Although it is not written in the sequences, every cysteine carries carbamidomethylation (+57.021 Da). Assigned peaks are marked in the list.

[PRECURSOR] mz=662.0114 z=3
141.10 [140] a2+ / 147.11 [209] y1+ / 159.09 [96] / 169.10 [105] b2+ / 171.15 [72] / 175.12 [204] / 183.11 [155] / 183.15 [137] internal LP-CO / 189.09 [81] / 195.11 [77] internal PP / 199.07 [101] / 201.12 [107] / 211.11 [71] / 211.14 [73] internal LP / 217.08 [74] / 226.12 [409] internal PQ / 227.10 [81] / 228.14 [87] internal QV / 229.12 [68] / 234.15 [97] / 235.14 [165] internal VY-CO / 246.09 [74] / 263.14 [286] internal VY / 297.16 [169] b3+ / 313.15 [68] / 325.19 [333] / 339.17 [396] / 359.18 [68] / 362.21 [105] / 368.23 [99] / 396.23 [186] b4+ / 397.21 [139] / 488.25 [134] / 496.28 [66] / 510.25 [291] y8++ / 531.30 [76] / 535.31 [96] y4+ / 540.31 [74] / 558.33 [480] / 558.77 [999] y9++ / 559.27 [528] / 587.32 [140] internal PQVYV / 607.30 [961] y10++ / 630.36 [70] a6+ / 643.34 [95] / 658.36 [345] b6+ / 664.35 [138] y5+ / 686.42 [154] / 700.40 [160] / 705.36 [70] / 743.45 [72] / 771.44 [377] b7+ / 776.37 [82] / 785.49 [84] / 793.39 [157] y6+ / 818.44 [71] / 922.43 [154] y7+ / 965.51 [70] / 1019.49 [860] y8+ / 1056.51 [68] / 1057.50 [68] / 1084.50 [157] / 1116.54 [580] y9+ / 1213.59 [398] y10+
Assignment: APQVYVLPPPEEEMTK(fo)K (85%); alternatively another sequence or form (15%)
Chemical formula: C90H142N20O28S; Mass error: +5.1 ppm; Share of listed intensity explained: 60%; Backbone bonds with an ion: 12 of 16

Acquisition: The proteins had been digested by trypsin. Acquisition details: instrument Q Exactive HF, fragmentation HCD.